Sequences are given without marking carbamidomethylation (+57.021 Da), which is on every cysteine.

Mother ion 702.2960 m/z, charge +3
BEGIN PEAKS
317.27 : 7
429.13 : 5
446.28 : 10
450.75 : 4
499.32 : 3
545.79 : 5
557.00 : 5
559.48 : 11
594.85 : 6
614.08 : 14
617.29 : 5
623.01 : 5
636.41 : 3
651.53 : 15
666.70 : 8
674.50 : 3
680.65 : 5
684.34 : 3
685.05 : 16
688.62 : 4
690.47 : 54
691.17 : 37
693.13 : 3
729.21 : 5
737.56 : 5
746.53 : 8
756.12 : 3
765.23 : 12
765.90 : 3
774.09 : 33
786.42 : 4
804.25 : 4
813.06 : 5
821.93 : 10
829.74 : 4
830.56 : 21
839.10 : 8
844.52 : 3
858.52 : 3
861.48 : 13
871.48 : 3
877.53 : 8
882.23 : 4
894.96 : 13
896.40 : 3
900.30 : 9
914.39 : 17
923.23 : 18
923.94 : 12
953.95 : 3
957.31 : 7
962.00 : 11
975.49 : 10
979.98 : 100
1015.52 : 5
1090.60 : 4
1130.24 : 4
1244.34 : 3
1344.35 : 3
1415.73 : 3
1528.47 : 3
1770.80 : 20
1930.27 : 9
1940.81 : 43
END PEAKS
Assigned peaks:
979.98 b19++
690.47 y6+
1940.81 b19-H2O+
774.09 b15++
830.56 b16++
923.23 b18++
914.39 b18-H2O++
651.53 b13++ or y12-H2O++
861.48 y8+
894.96 b17++
765.23 b15-NH3++ or b15-H2O++
559.48 y5+
975.49 y9+
446.28 y4+
900.30 b9+
839.10 y16++
746.53 y14++
317.27 y3+
429.13 b4+
1015.52 b10+
623.01 b12++
545.79 y10++
729.21 b7+
450.75 b9++
1090.60 y10+
1528.47 b15-H2O+
499.32 b10-H2O++
896.40 y17++
1244.34 b12+
844.52 y8-NH3+
953.95 y18++
Possible sequences:
1) (pyro)-QSDDGKDGNDDNGNMLEGLK (99%)
Mods: cyclisation to pyroglutamate on the N-terminus | Elemental formula: C82H129N25O38S | Calculated mass: 2103.8651 Da | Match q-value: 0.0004 | Observed mass: 2103.866 Da | Order not shown by the fragments: Q1-S2, G5-K6, G8-N9, G13-N14

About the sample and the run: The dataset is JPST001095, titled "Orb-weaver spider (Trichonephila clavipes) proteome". Taxonomy: Trichonephila clavipes. The proteins underwent trypsin digestion. The instrument in this experiment was LTQ Orbitrap. Fragment m/z values are accurate only to about 0.5.